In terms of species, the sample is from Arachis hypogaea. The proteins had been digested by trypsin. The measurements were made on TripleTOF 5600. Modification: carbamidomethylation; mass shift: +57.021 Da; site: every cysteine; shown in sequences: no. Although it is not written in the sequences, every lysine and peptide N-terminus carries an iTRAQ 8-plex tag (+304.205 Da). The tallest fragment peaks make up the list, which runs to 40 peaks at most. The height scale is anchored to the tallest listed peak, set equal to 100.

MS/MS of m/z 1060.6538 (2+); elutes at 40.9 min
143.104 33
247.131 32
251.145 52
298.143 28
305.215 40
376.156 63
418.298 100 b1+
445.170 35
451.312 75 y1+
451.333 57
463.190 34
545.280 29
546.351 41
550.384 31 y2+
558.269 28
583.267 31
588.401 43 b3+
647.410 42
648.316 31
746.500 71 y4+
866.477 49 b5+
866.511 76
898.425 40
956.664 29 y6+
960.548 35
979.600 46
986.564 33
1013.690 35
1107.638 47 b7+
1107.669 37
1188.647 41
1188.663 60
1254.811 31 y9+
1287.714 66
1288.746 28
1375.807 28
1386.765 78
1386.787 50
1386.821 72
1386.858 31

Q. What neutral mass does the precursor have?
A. The neutral mass is 2119.293 Da, from (m/z − 1.00728) × 2.

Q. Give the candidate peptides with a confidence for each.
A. LGLYDIQGPIPVVK (high)

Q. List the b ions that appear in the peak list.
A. b1, b3, b5 and b7.

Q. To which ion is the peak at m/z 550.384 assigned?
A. m/z 550.384 is labelled y2+, which refers to the last 2 residues (VK), charge 1+.

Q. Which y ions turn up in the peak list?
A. y1, y2, y4, y6 and y9.

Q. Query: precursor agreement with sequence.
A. The m/z calculates to 1060.6506, so the error is +3.0 ppm.